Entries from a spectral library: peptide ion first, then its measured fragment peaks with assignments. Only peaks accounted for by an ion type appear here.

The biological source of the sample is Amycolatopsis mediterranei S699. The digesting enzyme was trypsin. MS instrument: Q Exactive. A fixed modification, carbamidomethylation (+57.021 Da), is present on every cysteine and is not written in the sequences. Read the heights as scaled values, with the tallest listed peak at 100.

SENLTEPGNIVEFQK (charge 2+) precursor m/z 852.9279
[147.113 11.4] y1
[189.087 19.8] a2
[200.139 26.2] NL-CO internal
[217.082 58.2] b2
[228.133 19.5] NL internal
[258.146 9.5] y2-NH3
[269.124 5.3] PGN internal
[275.170 4.8] y2
[276.133 3.6] FQ internal
[303.129 3.7] a3
[311.172 16.1] NLT-H2O internal
[313.113 5.5] b3-H2O
[329.183 5.8] NLT internal
[331.124 91.1] b3
[382.209 18.2] PGNI internal
[416.212 21.3] a4
[422.238 23.2] y3
[426.197 4.0] b4-H2O
[444.208 21.8] b4
[481.279 5.9] PGNIV internal
[527.246 10.0] b5-H2O
[528.234 11.2] b5-NH3
[533.274 4.1] y4-H2O
[545.254 4.7] b5
[551.284 28.3] y4
[610.318 15.1] PGNIVE internal
[650.353 21.0] y5
[656.283 17.5] b6-H2O
[657.282 18.1] b6-NH3
[674.299 5.4] b6
[763.429 3.9] y6
[934.503 5.0] y8
[1014.529 10.6] y9-NH3
[1031.554 100.0] y9
[1142.589 5.5] y10-H2O
[1143.576 12.6] y10-NH3
[1160.586 11.5] y10
[1261.636 16.7] y11
Confidence: very high

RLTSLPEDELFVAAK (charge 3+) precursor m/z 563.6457
[120.081 21.7] imm F
[129.102 17.2] y1-H2O
[130.087 5.6] y1-NH3
[147.113 14.5] y1
[171.113 3.1] VA internal
[187.144 10.7] LT-CO internal
[199.108 18.3] PE-CO internal
[200.139 3.4] y2-H2O
[215.139 3.4] LT internal
[218.150 12.1] y2
[227.102 15.5] PE internal
[289.186 24.0] y3
[342.130 22.5] PED internal
[358.161 4.4] DEL internal
[388.256 13.2] y4
[440.263 13.1] b4-H2O
[458.273 38.5] b4
[471.169 9.5] PEDE internal
[505.226 3.4] DELF internal
[535.325 27.1] y5
[543.361 68.4] a5
[550.784 4.1] y10-H2O++
[553.338 2.9] b5-H2O
[559.786 13.9] y10++
[571.355 100.0] b5
[648.413 16.4] y6
[777.442 11.7] y7
[797.444 5.3] b7
[892.480 22.8] y8
[912.472 15.9] b8
[1021.502 11.0] y9
[1041.508 10.6] b9
[1118.563 3.7] y10
Confidence: very high

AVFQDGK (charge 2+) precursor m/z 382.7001
[72.081 56.6] imm V
[84.081 4.6] imm K-NH3
[120.081 25.2] imm F
[129.102 7.1] y1-H2O
[143.118 100.0] a2
[147.112 3.1] y1
[171.112 23.0] b2
[186.124 1.7] y2-H2O
[204.134 17.6] y2
[244.092 2.0] QD internal
[276.133 8.4] FQ internal
[289.133 2.4] y5-NH3++
[297.647 5.4] y5++
[301.150 2.5] y3-H2O
[319.160 26.8] y3
[391.159 5.9] FQD internal
[429.208 5.7] b4-NH3
[430.191 8.3] y4-NH3
[447.218 8.7] y4
[576.275 2.3] y5-H2O
[594.287 55.2] y5
[693.356 1.7] y6
Confidence: very high